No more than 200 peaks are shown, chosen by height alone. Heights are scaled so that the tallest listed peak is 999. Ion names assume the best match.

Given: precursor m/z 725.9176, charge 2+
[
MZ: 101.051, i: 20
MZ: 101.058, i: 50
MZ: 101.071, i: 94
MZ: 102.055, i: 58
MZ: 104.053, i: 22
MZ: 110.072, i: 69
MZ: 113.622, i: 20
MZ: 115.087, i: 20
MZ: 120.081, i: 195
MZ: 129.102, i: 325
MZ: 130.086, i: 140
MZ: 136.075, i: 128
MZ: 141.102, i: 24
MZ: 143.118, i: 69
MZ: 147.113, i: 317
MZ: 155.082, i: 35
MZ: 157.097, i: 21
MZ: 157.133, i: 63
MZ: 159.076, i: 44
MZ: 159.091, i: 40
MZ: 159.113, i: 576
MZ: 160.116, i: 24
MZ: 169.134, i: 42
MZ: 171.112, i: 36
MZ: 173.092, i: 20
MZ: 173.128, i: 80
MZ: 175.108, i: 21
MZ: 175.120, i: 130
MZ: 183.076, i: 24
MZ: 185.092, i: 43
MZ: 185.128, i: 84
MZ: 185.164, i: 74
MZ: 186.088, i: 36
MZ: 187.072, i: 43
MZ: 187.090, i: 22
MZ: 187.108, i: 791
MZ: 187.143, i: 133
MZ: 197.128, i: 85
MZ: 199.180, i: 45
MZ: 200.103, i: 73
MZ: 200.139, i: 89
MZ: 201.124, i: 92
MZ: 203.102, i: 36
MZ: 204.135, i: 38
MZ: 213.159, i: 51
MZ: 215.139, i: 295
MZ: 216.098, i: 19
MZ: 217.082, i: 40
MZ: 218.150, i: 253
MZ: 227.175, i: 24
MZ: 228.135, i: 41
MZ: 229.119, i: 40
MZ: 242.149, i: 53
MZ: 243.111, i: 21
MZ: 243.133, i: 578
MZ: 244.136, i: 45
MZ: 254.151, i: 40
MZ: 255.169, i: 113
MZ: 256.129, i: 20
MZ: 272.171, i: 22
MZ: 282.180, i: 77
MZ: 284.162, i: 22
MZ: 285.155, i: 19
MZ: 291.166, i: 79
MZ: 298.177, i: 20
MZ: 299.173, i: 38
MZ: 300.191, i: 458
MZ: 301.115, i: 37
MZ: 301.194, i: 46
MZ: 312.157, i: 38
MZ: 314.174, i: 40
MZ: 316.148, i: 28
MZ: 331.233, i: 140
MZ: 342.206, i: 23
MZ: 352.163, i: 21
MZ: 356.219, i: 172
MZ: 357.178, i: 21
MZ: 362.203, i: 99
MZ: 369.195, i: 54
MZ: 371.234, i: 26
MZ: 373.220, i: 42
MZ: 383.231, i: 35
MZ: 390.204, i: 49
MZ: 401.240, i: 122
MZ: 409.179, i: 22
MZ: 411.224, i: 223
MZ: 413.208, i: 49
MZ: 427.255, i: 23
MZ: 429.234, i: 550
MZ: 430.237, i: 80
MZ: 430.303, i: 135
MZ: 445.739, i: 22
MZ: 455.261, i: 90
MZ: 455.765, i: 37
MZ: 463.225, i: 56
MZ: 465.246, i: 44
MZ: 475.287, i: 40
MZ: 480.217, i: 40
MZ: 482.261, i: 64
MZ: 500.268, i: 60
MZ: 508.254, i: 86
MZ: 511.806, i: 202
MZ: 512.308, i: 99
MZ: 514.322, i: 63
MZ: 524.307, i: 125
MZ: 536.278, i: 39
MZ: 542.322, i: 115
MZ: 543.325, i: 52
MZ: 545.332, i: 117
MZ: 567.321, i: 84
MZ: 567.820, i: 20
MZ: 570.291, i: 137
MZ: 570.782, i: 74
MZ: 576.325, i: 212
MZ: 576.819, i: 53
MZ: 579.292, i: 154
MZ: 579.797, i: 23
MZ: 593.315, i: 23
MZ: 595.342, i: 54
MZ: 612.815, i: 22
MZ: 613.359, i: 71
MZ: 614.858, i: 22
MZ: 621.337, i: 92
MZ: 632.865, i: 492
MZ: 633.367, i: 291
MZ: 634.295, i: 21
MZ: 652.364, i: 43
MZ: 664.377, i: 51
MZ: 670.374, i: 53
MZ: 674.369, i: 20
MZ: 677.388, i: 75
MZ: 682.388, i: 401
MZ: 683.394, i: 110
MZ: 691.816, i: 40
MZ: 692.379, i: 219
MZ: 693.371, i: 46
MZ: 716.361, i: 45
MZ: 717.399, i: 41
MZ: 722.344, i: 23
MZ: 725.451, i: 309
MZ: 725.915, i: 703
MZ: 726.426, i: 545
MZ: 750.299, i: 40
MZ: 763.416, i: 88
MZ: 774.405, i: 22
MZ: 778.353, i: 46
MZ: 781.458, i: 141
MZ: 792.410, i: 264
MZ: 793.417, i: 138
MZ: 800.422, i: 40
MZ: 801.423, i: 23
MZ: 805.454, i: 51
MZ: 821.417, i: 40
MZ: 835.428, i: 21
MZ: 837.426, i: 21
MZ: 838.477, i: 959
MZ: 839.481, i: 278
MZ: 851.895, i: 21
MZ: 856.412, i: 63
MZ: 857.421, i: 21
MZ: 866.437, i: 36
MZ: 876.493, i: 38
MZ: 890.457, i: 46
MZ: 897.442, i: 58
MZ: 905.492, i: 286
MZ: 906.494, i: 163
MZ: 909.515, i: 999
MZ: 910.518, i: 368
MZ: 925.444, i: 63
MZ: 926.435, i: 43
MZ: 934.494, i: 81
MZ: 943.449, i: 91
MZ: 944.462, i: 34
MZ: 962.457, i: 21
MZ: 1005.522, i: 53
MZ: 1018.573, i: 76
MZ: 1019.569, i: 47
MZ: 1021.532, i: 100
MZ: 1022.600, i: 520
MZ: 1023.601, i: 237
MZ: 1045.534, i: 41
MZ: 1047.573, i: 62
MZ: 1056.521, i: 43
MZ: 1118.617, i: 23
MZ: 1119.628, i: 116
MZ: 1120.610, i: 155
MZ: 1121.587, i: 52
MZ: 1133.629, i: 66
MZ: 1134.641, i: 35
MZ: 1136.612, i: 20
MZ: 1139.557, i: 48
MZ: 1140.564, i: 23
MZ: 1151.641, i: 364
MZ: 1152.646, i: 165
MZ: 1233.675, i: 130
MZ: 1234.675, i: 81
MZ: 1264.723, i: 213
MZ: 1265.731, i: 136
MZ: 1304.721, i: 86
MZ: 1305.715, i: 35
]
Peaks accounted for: 147.113 = y1 +K, 218.150 = y2 +A, 331.233 = y3 +L, 430.303 = y4 +V, 545.332 = y5 +D, 682.388 = y6 +H, 781.458 = y7 +V, 838.477 = y8 +G, 909.515 = y9 +A, 455.261 = y9^2, 1022.600 = y10 +L, 511.806 = y10^2, 1151.641 = y11 +E, 576.325 = y11^2, 1264.723 = y12 +L, 632.865 = y12^2, 187.108 = b2 +SV, 300.191 = b3 +L, 429.234 = b4 +E, 542.322 = b5 +L, 613.359 = b6 +A, 670.374 = b7 +G, 1021.532 = b10 +VHD, 1233.675 = b12 +VL, 1304.721 = b13 +A, 129.102 = y1-18, 130.086 = y1-17, 200.139 = y2-18, 201.124 = y2-17, 664.377 = y6-18, 1133.629 = y11-18, 567.321 = y11-18^2, 282.180 = b3-18, 411.224 = b4-18, 524.307 = b5-18, 595.342 = b6-18, 652.364 = b7-18, 159.113 = a2, 401.240 = a4, 514.322 = a5, 717.399 = precursor-17^2, 725.915 = precursor^2, 157.097 = int GV, 157.133 = int LA-28, 185.128 = int LA, 185.164 = int VL-28, 213.159 = int VL, 228.135 = int AGV, 242.149 = int LAG, 352.163 = int VHD, 356.219 = int LEL, 427.255 = int LELA, 465.246 = int HDVL, 102.055 = imm(E), 110.072 = imm(H), 160.116 = a2 M+1, 301.194 = b3 M+1, 430.237 = b4 M+1, 455.765 = y9^2 M+1, 512.308 = y10^2 M+1, 543.325 = b5 M+1, 567.820 = y11-18^2 M+1, 633.367 = y12^2 M+1, 683.394 = y6 M+1, 839.481 = y8 M+1, 910.518 = y9 M+1, 1023.601 = y10 M+1, 1134.641 = y11-18 M+1, 1152.646 = y11 M+1, 1234.675 = b12 M+1, 1265.731 = y12 M+1, 1305.715 = b13 M+1
First choice: SVLELAGVHDVLAK (prob. 99%)
Chemical formula: C65H111N17O20
Calculated mass: 1449.8191 Da
Precursor mass error: +1.0 ppm
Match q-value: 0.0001
Precursor neutral mass: 1449.821 Da
Probable second peptide in the scan: LENAKDNASITLLDTTIASGK, 3+, precursor 725.72. Ions: 204.135 = y2, 243.133 = b2, 291.166 = y3, 357.178 = b3, 362.203 = y4, 475.287 = y5, 792.410 = y8, 856.412 = b8, 905.492 = y9, 943.449 = b9, 1018.573 = y10, 1119.628 = y11

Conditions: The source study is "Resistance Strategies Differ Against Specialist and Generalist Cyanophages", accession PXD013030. Experimental condition: organism: Synechococcus; treatment: cyanophage infection. Enzymatic digestion was performed using trypsin. The fragmentation method was HCD, and the measurements were made on Q Exactive.